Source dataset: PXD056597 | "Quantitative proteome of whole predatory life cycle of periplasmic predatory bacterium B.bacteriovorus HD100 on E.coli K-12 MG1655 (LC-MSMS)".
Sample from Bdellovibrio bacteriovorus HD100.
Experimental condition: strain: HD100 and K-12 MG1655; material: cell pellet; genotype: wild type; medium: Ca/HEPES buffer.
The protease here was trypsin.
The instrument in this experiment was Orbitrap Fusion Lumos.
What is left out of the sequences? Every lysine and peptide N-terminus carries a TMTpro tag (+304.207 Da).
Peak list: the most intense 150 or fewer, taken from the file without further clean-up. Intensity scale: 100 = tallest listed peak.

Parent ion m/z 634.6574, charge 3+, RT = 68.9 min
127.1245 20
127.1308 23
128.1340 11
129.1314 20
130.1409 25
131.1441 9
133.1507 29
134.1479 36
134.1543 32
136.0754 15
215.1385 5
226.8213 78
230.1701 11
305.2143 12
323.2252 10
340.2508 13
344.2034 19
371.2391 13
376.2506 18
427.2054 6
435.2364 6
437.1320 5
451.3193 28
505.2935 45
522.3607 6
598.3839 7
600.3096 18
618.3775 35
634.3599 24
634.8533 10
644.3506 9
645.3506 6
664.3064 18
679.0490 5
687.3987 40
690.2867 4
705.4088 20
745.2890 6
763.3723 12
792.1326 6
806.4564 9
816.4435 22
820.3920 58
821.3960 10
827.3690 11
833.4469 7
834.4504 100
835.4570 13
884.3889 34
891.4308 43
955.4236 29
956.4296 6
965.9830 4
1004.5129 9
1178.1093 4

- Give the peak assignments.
  834.4504 (b5), 820.3920 (y7-CH4SO), 505.2935 (b2), 891.4308 (y8-CH4SO), 687.3987 (b4-H2O), 134.1479 (tag reporter), 618.3775 (b3), 884.3889 (y7), 134.1543 (tag reporter), 133.1507 (tag reporter), 955.4236 (y8), 130.1409 (tag reporter), 127.1308 (tag reporter), 816.4435 (b5-H2O), 129.1314 (tag reporter), 705.4088 (b4), 127.1245 (tag reporter), 376.2506 (b1), 600.3096 (y5-CH4SO), 664.3064 (y5), 136.0754 (immonium Y), 371.2391 (y3-CH4SO), 835.4570 (b5 isotope), 763.3723 (y6-CH4SO), 305.2143 (intact tag), 827.3690 (y6), 128.1340 (tag reporter), 821.3960 (y7-CH4SO isotope), 806.4564 (a5), 1004.5129 (y9-CH4SO), 131.1441 (tag reporter), 956.4296 (y8 isotope), 435.2364 (y3)

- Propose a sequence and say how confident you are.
  AELSELAGYNDM[+15.9949]IR
Confidence in the match: 99%

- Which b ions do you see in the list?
  b1, b2, b3, b4 and b5.

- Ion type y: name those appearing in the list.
  y3, y5, y6, y7 and y8.

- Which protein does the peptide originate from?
  Phosphoglucosamine mutase (glmM, Q6MLS4), residues 393 to 406.